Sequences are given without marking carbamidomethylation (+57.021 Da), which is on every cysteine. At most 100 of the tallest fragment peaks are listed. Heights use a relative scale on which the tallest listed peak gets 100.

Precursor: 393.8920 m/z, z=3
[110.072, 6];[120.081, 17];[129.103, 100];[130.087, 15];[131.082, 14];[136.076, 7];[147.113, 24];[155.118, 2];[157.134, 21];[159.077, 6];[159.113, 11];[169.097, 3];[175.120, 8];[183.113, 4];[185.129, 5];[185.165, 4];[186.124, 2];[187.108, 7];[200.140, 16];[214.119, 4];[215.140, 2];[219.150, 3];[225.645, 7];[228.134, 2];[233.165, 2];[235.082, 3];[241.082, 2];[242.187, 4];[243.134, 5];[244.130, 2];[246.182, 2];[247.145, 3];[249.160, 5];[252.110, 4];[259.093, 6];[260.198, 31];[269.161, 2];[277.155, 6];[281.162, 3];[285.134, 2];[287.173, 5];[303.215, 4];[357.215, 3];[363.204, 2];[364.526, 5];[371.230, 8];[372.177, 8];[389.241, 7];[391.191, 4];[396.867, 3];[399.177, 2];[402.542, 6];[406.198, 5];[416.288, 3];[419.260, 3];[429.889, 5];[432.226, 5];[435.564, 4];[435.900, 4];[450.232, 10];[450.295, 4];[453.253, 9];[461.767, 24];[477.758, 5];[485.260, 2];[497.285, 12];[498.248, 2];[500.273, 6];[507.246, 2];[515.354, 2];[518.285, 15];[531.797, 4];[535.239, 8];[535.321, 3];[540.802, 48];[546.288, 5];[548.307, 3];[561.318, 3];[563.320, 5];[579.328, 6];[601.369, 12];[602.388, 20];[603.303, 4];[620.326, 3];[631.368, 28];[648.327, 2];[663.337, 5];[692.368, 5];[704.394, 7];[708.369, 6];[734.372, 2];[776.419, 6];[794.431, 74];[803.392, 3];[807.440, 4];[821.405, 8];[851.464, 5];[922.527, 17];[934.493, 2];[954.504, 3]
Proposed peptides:
  EKKYLEELK - confident
Molecular formula: C54H90N12O17; Theoretical neutral mass: 1178.6547 Da; Mass error: -0.4 ppm; Bonds covered: 7 of 8; Order taken from the database: E1-K2
Marked peaks: y1-H2O (129.103) | y1-NH3 (130.087) | Imm-Y (136.076) | y1 (147.113) | y2-H2O (242.187) | y2 (260.198) | y3-H2O (371.230) | int. LEE (372.177) | y3 (389.241) | int. YLE (406.198) | y7-NH3 2+ (453.253) | y7 2+ (461.767) | int. LEEL (485.260) | y4-H2O (500.273) | y4 (518.285) | int. YLEE (535.239) | y5 (631.368) | y6-H2O (776.419) | y6 (794.431) | y7 (922.527)

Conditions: Origin (species): Homo sapiens. For digestion, trypsin was used. MS/MS fragmentation: HCD.